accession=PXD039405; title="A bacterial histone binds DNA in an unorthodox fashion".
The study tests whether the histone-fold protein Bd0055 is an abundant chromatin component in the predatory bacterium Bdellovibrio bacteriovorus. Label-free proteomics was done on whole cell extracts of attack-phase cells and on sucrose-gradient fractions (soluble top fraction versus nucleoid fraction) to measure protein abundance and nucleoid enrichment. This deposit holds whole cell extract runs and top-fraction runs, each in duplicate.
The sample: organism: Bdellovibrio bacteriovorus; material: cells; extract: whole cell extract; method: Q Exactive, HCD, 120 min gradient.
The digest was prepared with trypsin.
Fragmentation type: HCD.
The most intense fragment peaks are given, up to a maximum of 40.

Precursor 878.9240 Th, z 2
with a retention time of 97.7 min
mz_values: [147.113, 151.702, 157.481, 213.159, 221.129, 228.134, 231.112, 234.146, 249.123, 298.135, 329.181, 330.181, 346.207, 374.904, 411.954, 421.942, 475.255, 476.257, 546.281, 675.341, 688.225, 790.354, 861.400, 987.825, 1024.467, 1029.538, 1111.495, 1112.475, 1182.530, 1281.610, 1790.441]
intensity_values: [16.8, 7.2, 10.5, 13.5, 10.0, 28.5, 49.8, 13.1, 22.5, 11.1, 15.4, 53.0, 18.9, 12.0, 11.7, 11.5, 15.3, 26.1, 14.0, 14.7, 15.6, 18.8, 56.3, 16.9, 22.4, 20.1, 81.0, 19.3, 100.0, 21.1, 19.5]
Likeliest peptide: FTVQVASYADEAEAQK (firm)
PTMs: none
Molecular formula: C77H117N19O28
Error: +1.1 ppm
Intensity explained: 76%
Source protein: SPOR domain-containing protein (B9G79_02770, A0A1Z3N5A6)
Taxon: Bdellovibrio bacteriovorus
Observed mass: 1755.833 Da
Explained peaks:
- y11, 1182.53
- y10, 1111.50
- y8, 861.40
- b3-18, 330.18
- b2-18, 231.11
- VQ internal, 228.13
- b4, 476.26
- b2, 249.12
- y9, 1024.47
- y12, 1281.61
- y3, 346.21
- y7, 790.35
- y1, 147.11
- y3-17, 329.18
- y4, 475.26
- y6, 675.34
- y5, 546.28
- a2, 221.13